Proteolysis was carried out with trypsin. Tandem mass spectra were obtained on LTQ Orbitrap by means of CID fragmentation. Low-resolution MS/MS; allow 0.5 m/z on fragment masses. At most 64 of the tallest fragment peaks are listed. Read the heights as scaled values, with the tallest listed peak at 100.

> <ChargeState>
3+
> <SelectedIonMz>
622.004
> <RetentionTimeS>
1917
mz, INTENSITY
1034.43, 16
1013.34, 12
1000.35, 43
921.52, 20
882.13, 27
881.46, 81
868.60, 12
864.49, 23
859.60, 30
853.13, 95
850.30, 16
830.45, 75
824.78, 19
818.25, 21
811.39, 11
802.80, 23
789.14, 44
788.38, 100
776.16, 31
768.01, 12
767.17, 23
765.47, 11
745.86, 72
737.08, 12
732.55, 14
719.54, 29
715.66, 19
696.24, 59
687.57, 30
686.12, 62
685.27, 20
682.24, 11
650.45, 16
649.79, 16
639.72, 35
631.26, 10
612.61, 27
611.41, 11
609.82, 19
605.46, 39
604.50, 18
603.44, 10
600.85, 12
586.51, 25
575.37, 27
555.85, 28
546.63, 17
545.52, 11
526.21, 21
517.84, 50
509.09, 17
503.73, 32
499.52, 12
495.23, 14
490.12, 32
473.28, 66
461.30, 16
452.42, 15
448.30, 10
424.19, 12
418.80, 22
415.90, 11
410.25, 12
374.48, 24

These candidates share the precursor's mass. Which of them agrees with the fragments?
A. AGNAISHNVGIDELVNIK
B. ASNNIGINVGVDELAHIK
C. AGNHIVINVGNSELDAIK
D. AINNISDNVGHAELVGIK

Candidate A. Count of matched b and y ions: 23 for A, 3 for B, 9 for C and 5 for D.

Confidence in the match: 99%
Assignments: y7 = 830.45, b15++ = 745.86, y4 = 473.28, b14++ = 696.24, b11++ or y14+++ = 517.84, y9 = 1000.35, b13++ = 639.72, y14++ = 776.16, b17++ or y16-H2O++ = 859.60, y13++ = 719.54, b12++ = 575.37, y5 = 586.51, b9 = 864.49, b10 = 921.52, b11 = 1034.43, b10++ = 461.30, y16++ = 868.60, y15++ = 811.39, y7++ = 415.90, b8 = 765.47